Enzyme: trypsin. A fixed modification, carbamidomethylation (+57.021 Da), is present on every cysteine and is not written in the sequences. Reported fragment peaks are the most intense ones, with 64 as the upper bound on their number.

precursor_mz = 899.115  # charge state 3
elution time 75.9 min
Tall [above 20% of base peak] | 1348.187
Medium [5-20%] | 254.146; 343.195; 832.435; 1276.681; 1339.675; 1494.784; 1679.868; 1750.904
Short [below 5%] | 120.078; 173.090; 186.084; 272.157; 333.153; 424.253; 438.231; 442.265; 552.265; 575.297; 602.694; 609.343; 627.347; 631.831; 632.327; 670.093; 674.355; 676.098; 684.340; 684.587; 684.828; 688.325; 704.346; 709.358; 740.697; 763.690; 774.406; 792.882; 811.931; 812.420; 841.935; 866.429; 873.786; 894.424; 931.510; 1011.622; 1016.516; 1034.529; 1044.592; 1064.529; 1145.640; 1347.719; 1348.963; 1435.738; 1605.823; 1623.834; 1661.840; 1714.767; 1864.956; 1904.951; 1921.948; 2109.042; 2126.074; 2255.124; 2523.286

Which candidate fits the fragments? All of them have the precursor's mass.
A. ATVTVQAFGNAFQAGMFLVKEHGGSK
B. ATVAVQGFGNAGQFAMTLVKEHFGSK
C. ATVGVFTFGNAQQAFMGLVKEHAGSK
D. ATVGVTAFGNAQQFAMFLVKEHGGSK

B

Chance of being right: 90%
Ions assigned:
1348.187,precursor++
1679.868,y15+
1494.784,y13+
1750.904,y16+
832.435,y7+
1276.681,y11+
343.195,b4+
254.146,b3-H2O+
442.265,b5+
2523.286,y24+
931.510,y8+
1145.640,y10+
674.355,y12++
1347.719,y12+
120.078,imm(F)
272.157,b3+
2126.074,y20+
1044.592,y9+
627.347,b7+
1864.956,y17+
1016.516,b11+
575.297,y5+
704.346,y6+
1605.823,y14-NH3+
1904.951,y18-NH3+
1921.948,y18+
438.231,y4+
173.090,b2+
811.931,y14++
424.253,b5-H2O+
2109.042,y20-NH3+
1661.840,y15-H2O+
774.406,b8+
609.343,b7-H2O+